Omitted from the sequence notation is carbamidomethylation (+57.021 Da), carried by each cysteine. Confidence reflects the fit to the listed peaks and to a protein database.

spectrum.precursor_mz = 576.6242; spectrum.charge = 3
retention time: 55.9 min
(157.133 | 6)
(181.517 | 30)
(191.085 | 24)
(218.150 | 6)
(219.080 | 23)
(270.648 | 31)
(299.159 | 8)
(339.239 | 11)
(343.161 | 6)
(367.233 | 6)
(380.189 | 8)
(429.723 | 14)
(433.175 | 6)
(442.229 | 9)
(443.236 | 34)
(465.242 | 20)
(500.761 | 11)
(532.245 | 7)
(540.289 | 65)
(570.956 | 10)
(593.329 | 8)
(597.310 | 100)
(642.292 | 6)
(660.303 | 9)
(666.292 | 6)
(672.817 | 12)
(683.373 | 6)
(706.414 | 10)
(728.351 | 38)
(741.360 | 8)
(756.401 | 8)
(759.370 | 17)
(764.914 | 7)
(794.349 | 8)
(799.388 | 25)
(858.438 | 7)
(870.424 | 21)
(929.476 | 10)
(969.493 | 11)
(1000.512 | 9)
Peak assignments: y7 at 597.310, y6 at 540.289, y8 at 728.351, y5 at 443.236, y6(2+) at 270.648, y9 at 799.388, a2 at 191.085, b2 at 219.080, y10 at 870.424, b7 at 759.370, y11 at 969.493, b9 at 929.476, b6 at 660.303, int. VDVQ at 442.229, b10 at 1000.512, b7-H2O at 741.360, y7(2+) at 299.159, b5 at 532.245, b8 at 858.438, b6-H2O at 642.292, int. DVQ at 343.161, b4 at 433.175
ID: SMVDVQVVAAMGPPGGGR
Posterior probability: 0.99
Mods: none
Elemental formula: C72H122N22O23S2
Calculated mass: 1726.8495 Da
Matched intensity: 72%
Protein match: AAA+ ATPase domain-containing protein (CHLRE_16g685450v5, A0A2K3CUR8)
Measured neutral mass: 1726.851 Da
Order taken from the database: S1-M2, V3-D4, P14-R18

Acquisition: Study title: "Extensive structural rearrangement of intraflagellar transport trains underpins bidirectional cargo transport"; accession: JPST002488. Sample: Chlamydomonas reinhardtii. Protease used: trypsin. Mass spectrometer: Orbitrap Eclipse.